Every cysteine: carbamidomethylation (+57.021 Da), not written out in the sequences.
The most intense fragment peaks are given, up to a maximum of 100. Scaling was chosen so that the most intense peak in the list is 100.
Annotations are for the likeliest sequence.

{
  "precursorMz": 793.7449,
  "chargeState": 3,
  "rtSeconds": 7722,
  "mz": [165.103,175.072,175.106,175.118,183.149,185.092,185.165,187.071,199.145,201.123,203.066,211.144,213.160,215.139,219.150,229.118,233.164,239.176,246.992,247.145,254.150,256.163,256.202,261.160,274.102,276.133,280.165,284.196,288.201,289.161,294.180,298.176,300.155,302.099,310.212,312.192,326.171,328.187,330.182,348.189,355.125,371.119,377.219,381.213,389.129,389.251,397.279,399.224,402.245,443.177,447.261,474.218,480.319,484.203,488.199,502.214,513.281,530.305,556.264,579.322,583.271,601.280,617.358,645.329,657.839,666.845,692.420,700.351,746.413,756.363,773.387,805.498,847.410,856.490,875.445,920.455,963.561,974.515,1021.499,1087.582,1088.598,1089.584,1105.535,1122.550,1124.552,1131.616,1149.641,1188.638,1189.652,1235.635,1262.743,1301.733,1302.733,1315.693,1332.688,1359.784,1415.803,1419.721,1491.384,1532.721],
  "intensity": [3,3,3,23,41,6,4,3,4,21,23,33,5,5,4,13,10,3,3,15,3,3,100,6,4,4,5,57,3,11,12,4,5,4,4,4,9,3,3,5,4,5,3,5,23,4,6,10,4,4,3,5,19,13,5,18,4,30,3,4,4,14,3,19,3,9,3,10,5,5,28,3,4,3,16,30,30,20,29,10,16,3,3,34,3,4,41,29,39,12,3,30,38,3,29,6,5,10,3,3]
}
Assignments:
m/z 175.118: y1
m/z 289.161: y2
m/z 402.245: y3
m/z 530.305: y4
m/z 645.329: y5
m/z 773.387: y6
m/z 920.455: y7
m/z 1021.499: y8
m/z 1122.550: y9
m/z 1235.635: y10
m/z 1332.688: y11
m/z 666.845: y11(2+)
m/z 1419.721: y12
m/z 203.066: b2
m/z 274.102: b3
m/z 389.129: b4
m/z 502.214: b5
m/z 601.280: b6
m/z 700.351: b7
m/z 847.410: b8
m/z 513.281: y4-NH3
m/z 756.363: y6-NH3
m/z 657.839: y11-H2O(2+)
m/z 371.119: b4-H2O
m/z 484.203: b5-H2O
m/z 583.271: b6-H2O
m/z 175.072: a2
m/z 474.218: a5
m/z 280.165: int LSP-H2O
m/z 294.180: int PLT-H2O
m/z 298.176: int LSP
m/z 300.155: int ADL
m/z 302.099: int DAD
m/z 312.192: int PLT
m/z 328.187: int DLV
m/z 330.182: int FLS-H2O
m/z 348.189: int FLS
m/z 399.224: int ADLV
m/z 447.261: int VFLS
Rank 1: SDADLVVFLSPLTTFQDQLNR 0.99
Mass error: +0.5 ppm
Share of listed intensity explained: 38%
Cleavages seen: 19 of 20
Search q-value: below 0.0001
Protein: 2'-5'-oligoadenylate synthase 1 (OAS1, P00973)
Location: 74-94
Observed mass: 2378.213 Da
Residues whose order the peaks leave open: S1-D2

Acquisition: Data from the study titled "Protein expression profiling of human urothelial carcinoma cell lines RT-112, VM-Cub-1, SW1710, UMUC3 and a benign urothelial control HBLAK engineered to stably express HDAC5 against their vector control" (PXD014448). The sample derives from Homo sapiens. The study examines how stable lentiviral overexpression of HDAC5 changes the proteome of four urothelial carcinoma cell lines (RT112, VM-Cub-1, SW1710, UM-UC-3), each compared with its vector-only control. A benign immortalized urothelial cell line (HBLAK) with vector only was included as a non-cancerous reference. The sample: strain: RT-112; material: cultured cells; genotype: HDAC5 overexpression (lentiviral); health: urothelial carcinoma; medium: DMEM GlutaMAX with 10% fetal calf serum. The sample was digested using trypsin. How were the spectra acquired? On Q Exactive, using HCD.